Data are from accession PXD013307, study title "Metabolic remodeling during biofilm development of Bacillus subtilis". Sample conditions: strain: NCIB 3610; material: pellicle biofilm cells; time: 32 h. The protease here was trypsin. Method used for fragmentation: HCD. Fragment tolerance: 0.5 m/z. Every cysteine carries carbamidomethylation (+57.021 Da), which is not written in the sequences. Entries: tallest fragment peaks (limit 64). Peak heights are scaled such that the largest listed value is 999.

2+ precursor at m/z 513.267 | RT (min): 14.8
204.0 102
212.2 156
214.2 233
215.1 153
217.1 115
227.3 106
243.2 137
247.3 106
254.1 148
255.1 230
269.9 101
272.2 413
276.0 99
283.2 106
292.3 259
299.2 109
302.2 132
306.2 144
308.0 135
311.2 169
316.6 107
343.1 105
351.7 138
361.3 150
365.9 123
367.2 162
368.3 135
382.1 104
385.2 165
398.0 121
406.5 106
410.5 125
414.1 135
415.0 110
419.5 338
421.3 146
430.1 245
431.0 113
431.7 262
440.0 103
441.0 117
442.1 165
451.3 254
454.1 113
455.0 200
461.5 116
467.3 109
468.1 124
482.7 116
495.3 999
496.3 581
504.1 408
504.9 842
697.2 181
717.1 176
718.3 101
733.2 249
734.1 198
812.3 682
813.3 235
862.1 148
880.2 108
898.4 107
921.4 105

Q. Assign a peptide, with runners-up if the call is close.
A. NVDGTTYKK - 90%

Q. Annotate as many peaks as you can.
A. 214.2 (b2) | 311.2 (b3-H2O) | 504.1 (parent-H2O^2) | 697.2 (y6) | 733.2 (b7-H2O) | 812.3 (y7) | 813.3 (y7 iso1)